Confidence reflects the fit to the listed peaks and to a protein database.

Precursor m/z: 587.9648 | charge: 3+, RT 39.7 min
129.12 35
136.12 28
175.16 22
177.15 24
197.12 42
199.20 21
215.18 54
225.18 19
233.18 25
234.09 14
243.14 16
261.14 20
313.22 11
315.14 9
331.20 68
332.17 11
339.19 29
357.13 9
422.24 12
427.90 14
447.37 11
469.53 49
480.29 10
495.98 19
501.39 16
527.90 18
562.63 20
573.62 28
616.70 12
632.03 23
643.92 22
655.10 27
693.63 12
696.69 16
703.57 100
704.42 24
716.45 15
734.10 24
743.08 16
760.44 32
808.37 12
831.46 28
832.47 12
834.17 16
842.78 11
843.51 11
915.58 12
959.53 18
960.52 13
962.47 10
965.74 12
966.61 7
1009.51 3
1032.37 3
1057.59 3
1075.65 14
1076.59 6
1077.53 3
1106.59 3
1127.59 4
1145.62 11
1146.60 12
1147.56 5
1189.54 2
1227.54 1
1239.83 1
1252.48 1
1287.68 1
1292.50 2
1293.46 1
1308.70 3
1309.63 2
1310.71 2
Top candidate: ELNPYWKDGGTGLPSK
ID confidence: high
Chemical formula: C80H120N20O25
Error: -0.4 ppm
Explained intensity: 52%
Cleavages seen: 8 of 15
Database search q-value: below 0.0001
Protein match: CWF19-like protein 2 (Cwf19l2, Q8BG79)
Protein's organism: Mus musculus
Ions assigned: 331.20 -> y3, 501.39 -> y5, 831.46 -> y9, 959.53 -> y10, 480.29 -> y10(2+), 1145.62 -> y11, 573.62 -> y11(2+), 1308.70 -> y12, 655.10 -> y12(2+), 703.57 -> y13(2+), 469.53 -> y13(3+), 760.44 -> y14(2+), 243.14 -> b2, 357.13 -> b3, 129.12 -> y1-18, 313.22 -> y3-18, 1127.59 -> y11-18, 225.18 -> b2-18, 339.19 -> b3-18, 215.18 -> a2, 716.45 -> y8 or b13(2+), 136.12 -> imm. Y, 832.47 -> y9+i, 960.52 -> y10+i, 1309.63 -> y12+i

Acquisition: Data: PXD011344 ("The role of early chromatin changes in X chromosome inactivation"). organism=Mus musculus. Sample details: strain: TX1072 female embryonic stem cell line or derived clone; material: embryonic stem cell nuclear extract; extract: anti-FLAG immunoprecipitation, on-bead digest. The proteins underwent trypsin digestion. Instrument and fragmentation method: Orbitrap Fusion, HCD. Fragments were measured at unit resolution, so match them within 0.5 m/z.